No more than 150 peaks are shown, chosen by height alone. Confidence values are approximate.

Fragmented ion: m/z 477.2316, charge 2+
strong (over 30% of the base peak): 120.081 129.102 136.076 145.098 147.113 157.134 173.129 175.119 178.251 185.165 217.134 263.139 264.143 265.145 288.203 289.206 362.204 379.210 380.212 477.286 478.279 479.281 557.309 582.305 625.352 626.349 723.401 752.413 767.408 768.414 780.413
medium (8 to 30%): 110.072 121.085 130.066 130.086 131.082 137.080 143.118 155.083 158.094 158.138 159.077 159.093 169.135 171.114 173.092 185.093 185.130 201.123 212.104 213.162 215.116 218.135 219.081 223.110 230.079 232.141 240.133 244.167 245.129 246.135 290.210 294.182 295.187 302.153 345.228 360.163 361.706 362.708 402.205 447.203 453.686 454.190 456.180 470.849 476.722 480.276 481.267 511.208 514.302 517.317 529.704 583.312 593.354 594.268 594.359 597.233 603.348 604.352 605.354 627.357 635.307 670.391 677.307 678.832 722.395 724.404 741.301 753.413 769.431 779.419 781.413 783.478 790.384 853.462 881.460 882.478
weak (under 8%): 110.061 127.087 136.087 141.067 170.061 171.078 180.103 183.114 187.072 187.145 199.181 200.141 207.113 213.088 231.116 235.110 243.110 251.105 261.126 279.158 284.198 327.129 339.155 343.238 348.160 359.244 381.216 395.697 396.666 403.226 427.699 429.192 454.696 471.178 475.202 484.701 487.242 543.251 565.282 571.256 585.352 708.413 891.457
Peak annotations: y2 = 223.110 | y3 = 360.163 | y4 = 447.203 | y5 = 594.268 | y6 = 741.301 | y7++ = 427.699 | b2 = 213.162 | y4-H2O = 429.192 | y6-CH4SO = 677.307 | y7-CH4SO++ = 395.697 | a2 = 185.165 | immonium H = 110.072 | immonium F = 120.081 | immonium F M+1 = 121.085
Candidates: {"VLM[Oxidation]FSHGF": 0.75}

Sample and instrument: The sample is from Moorella thermoacetica ATCC 39073. Sample details: strain: ATCC 39073. Digestion was done with trypsin. Instrument: Orbitrap Fusion Lumos (fragmentation by HCD).